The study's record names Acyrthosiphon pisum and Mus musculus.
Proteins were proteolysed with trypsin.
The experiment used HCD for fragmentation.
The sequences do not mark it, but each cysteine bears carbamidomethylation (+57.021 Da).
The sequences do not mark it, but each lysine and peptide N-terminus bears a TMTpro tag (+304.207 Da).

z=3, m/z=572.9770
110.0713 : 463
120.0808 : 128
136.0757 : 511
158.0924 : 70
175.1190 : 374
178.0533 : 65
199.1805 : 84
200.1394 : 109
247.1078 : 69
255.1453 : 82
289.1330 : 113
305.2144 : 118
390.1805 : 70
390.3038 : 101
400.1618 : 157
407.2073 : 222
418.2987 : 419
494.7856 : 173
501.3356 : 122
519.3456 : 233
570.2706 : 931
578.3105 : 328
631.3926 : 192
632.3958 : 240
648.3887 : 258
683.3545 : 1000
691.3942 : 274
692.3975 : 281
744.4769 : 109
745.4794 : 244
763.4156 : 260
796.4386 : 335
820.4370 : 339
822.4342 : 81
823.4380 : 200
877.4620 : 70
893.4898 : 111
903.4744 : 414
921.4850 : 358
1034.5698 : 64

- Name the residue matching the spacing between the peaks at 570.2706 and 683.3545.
  Difference 113.0839, in line with leucine or isoleucine (L/I) (residue mass 113.0841).

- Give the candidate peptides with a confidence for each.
  ITEDGTLLYTMR
Probability: 99%

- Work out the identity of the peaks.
  175.1190 [y1 +R], 407.2073 [y3 +TM], 570.2706 [y4 +Y], 683.3545 [y5 +L], 796.4386 [y6 +L], 418.2987 [b1 +I], 519.3456 [b2 +T], 648.3887 [b3 +E], 763.4156 [b4 +D], 820.4370 [b5 +G], 921.4850 [b6 +T], 1034.5698 [b7 +L], 158.0924 [y1-NH3], 289.1330 [y2-NH3], 390.1805 [y3-NH3], 501.3356 [b2-H2O], 903.4744 [b6-H2O], 390.3038 [a1], 893.4898 [a6], 136.0757 [imm. Y], 305.2144 [cleaved tag]

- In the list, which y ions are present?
  y1, y3, y4, y5 and y6.

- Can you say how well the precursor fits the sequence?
  That is an error of +0.2 ppm, since the calculated m/z is 572.9769.